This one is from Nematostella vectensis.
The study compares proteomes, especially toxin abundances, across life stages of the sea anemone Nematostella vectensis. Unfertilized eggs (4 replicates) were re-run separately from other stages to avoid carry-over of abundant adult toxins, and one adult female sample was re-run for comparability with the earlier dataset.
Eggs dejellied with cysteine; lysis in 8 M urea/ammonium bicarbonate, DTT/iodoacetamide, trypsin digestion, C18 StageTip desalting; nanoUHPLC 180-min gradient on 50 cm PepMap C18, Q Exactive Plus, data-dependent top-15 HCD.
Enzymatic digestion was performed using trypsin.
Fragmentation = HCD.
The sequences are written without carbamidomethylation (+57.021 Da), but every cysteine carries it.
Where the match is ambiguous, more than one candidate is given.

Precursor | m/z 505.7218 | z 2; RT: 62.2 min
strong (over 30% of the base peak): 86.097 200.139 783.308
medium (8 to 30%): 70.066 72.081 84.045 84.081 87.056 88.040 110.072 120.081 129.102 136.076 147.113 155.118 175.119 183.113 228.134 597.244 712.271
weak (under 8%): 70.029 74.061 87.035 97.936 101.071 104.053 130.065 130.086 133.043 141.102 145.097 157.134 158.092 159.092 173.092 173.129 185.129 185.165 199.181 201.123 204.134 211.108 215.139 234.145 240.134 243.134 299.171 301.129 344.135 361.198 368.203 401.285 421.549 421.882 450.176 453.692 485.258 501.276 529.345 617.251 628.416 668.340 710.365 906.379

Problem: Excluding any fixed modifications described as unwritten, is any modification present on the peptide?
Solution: None.

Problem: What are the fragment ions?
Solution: imm(L/I) (86.097), a(1) (87.056), imm(D) (88.040), imm(F) (120.081), imm(C(cam)) (133.043), internal LA-CO (157.134), y(1)-NH3 (158.092), y(1) (175.119), internal LA (185.129), a(2) (200.139), b(2)-NH3 (211.108), b(2) (228.134), b(3) (299.171), y(3) (450.176), y(4) (597.244), y(5) (712.271), y(6) (783.308)

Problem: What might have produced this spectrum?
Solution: NLADFCDR
Confidence in the match: very strong, 99%

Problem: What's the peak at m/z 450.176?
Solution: The m/z 450.176 peak is y(3), meaning the last 3 residues (CDR), charge 1+.

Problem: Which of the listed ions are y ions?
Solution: y1, y3, y4, y5 and y6.

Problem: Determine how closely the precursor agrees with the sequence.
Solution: m/z (calc) = 505.7216; error = +0.3 ppm.

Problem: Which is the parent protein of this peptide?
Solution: Failed axon connections homolog (NEMVEDRAFT_v1g98829, A7RZI7), residues 214 to 221.